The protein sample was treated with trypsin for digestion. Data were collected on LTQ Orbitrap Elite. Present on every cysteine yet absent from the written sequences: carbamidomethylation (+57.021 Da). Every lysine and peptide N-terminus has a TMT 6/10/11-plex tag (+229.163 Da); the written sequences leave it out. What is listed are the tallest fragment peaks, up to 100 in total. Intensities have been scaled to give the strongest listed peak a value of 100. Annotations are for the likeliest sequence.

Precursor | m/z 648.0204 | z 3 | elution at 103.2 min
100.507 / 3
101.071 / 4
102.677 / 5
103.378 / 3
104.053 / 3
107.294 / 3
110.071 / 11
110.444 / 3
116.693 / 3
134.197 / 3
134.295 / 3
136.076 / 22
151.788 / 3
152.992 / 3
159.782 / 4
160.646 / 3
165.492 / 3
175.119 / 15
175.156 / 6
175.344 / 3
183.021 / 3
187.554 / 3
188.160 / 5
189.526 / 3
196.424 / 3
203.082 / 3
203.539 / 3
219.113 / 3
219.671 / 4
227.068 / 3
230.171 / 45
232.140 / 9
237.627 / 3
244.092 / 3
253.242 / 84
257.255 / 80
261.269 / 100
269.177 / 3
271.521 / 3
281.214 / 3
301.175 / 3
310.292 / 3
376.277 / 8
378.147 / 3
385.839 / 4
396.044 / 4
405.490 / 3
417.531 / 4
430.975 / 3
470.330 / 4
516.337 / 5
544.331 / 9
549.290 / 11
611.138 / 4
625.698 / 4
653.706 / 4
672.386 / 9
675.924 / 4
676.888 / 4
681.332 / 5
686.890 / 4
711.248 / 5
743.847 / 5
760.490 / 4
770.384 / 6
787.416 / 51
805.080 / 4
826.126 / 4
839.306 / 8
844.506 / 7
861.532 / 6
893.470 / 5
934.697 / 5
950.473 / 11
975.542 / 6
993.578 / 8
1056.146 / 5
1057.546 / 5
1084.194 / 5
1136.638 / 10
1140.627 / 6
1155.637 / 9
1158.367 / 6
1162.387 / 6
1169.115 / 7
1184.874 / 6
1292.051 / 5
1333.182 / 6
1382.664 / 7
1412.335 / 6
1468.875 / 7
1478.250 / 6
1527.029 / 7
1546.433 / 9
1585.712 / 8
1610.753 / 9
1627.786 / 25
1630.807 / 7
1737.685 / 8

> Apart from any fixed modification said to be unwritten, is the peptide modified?
No, nothing to report.

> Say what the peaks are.
y1 175.119, y4 760.490, y5 861.532, y7 1155.637, b3 544.331, b4 672.386, b5 787.416, b6 950.473, y5-NH3 844.506, y6-NH3 975.542, b5-NH3 770.384, a3 516.337, Imm-Q 101.071, Imm-M 104.053, Imm-Y 136.076, intact tag 230.171

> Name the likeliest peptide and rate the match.
SQVQDYMTEVKR
Est. probability: 99%
Alternatives: none in contention